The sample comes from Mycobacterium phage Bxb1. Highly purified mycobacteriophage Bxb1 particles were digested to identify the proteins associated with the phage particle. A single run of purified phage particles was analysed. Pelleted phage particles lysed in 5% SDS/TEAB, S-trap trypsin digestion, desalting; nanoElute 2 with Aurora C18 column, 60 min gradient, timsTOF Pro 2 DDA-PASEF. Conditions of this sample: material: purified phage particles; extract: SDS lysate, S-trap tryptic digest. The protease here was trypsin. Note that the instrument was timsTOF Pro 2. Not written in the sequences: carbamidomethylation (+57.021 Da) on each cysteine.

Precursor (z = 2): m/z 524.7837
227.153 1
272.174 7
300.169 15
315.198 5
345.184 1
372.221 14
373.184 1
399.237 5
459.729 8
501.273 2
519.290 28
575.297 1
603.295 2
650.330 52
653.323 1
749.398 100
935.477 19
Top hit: LWVMFGPAK
Assignment confidence: 99%
Modifications: none
Molecular formula: C52H77N11O10S
Precursor error: -4.5 ppm
Intensity explained: 97%
Backbone bonds with an ion: 6 of 8
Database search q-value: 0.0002
Peak assignments:
227.153 1 ?
272.174 7 a2
300.169 15 b2
315.198 5 y3
345.184 1 ?
372.221 14 y4
373.184 1 int FGPA
399.237 5 b3
459.729 8 y8-NH3 2+
501.273 2 ?
519.290 28 y5
575.297 1 ?
603.295 2 ?
650.330 52 y6
653.323 1 ?
749.398 100 y7
935.477 19 y8